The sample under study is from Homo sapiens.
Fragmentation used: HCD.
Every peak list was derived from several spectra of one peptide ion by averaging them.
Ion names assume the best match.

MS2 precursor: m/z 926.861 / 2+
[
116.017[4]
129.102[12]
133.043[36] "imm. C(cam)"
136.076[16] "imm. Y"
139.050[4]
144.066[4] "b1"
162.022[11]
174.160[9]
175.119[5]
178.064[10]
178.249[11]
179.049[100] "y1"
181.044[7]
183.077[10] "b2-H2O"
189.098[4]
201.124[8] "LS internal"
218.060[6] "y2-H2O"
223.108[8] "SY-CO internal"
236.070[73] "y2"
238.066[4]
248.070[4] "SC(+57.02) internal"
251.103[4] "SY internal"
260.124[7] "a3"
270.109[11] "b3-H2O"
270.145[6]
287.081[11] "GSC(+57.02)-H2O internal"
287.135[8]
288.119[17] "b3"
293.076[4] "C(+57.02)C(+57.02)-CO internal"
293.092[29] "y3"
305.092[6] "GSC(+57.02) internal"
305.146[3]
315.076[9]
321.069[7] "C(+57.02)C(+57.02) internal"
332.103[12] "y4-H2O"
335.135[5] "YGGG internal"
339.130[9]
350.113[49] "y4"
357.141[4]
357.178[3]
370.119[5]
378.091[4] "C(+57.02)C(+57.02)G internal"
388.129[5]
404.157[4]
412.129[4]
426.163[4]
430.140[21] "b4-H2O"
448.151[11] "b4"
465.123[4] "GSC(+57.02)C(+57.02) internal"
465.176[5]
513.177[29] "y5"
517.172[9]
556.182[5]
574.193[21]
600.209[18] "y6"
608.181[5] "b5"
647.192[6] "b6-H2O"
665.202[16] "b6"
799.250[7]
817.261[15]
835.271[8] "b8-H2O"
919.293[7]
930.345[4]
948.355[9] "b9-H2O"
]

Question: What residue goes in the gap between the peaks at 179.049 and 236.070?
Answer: Here the gap is 57.021, a match for glycine (G) with its residue mass of 57.021.

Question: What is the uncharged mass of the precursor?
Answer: It is 1851.707 Da, since (m/z − 1.00728) × 2 gives that value.

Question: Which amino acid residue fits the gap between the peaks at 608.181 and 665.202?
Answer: Here the gap is 57.021, a match for glycine (G) with its residue mass of 57.021.

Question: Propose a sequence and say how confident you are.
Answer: (+42.01)-TGSC(+57.02)C(+57.02)GSTLSSLSYGGGC(+57.02)
Conf.: almost certain, 99%

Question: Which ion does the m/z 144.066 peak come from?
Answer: The signal at m/z 144.066 is annotated b1: the first residue (T), charge 1+.

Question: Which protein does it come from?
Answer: Keratin-associated protein 2-3 (KRTAP2-3, P0C7H8), residues 2 to 19 (not unique: other genes encoding it, 1).